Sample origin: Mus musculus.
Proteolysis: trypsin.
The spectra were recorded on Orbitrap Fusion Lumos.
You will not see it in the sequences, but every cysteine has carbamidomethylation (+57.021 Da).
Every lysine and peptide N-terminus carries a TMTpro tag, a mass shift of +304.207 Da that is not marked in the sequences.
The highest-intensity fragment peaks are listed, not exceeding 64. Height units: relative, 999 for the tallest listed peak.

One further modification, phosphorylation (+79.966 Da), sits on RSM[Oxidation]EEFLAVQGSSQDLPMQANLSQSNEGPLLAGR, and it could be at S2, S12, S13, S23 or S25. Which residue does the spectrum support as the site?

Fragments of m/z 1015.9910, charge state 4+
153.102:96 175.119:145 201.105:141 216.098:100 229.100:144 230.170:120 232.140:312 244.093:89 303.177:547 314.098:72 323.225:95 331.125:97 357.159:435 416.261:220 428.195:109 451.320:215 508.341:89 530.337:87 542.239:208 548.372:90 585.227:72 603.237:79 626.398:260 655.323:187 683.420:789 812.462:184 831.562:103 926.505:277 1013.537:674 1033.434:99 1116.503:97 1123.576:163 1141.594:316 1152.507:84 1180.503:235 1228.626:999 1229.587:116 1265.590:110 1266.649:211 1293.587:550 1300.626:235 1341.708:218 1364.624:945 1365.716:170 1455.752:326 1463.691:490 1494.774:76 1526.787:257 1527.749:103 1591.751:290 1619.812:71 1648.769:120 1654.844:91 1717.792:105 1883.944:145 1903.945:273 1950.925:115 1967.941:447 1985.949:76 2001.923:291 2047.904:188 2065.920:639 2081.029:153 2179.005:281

S2 is the site: RS[Phospho]M[Oxidation]EEFLAVQGSSQDLPMQANLSQSNEGPLLAGR. S2, not S12, is consistent with b7 at 1293.587, b8 at 1364.624 and b9 at 1463.691. The modification must be on S2, not on S13, to fit b7 at 1293.587, b8 at 1364.624 and b9 at 1463.691. The evidence from y12 at 1228.626, b8 at 1364.624 and b15 at 2065.920 fits S2 and not S23.

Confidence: 99%
Marked peaks: 175.12: y1, 232.14: y2, 303.18: y3, 416.26: y4, 626.40: y6, 683.42: y7, 812.46: y8, 926.51: y9, 1013.54: y10, 1141.59: y11, 1228.63: y12, 1341.71: y13, 1455.75: y14, 1526.79: y15, 1654.84: y16, 1033.43: b5, 1180.50: b6, 1293.59: b7, 1364.62: b8, 1463.69: b9, 1591.75: b10, 1648.77: b11, 2065.92: b15, 2179.01: b16, 1123.58: y11-H2O, 530.34: b2-H3PO4, 1116.50: b6-CH4SO, 1229.59: b7-CH4SO, 1266.65: b8-H3PO4, 1300.63: b8-CH4SO, 1365.72: b9-H3PO4, 1527.75: b10-CH4SO, 1717.79: b12-H2O, 1967.94: b15-H3PO4, 2001.92: b15-CH4SO, 2047.90: b15-H2O, 2081.03: b16-H3PO4, 1152.51: a6, 1265.59: a7, 201.11: internal PM-CO, 216.10: internal SQ, 229.10: internal PM, 244.09: internal QD, 331.13: internal SQD, 357.16: internal PMQ, 428.20: internal PMQA, 542.24: internal PMQAN, 655.32: internal PMQANL